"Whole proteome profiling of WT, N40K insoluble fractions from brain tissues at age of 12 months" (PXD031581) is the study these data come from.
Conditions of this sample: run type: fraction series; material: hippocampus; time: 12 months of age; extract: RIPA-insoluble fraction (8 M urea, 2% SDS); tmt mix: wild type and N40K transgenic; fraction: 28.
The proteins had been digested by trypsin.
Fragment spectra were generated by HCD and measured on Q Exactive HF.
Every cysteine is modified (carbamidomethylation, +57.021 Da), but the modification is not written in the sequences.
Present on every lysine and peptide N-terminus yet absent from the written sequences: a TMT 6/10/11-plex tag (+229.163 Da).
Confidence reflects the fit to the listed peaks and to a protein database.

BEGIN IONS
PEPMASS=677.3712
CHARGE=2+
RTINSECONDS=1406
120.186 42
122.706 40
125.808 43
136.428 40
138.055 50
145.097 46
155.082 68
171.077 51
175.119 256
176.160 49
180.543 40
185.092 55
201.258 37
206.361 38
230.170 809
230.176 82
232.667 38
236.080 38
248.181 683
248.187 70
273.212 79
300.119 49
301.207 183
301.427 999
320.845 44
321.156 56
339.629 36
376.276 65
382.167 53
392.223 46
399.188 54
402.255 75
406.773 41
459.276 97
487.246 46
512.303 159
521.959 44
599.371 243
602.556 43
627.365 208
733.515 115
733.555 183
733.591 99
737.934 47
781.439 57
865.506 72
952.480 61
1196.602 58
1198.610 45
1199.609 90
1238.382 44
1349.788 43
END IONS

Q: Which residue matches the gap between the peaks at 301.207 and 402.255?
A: The difference is 101.048, which corresponds to threonine (T), residue mass 101.048.

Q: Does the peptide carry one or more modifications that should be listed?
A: None to report.

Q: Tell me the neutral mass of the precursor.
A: Multiplying (m/z − 1.00728) by 2 gives a neutral mass of 1352.728 Da.

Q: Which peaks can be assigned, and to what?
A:
- 175.119: y1 +R
- 952.480: y10
- 301.207: b1 +A
- 402.255: b2 +T
- 459.276: b3 +G
- 627.365: b5 +PA
- 781.439: b7 +PG
- 273.212: a1
- 599.371: a5
- 230.170: intact tag

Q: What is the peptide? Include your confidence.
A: ATGPAPGPSVDR, near certain, 99%

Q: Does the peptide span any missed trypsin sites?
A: None.

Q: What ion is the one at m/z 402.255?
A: The ion observed at m/z 402.255 is b2. It represents the first 2 residues (AT), charge 1+.

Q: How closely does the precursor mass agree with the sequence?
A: From the calculated m/z, 677.3698, an error of +2.0 ppm follows.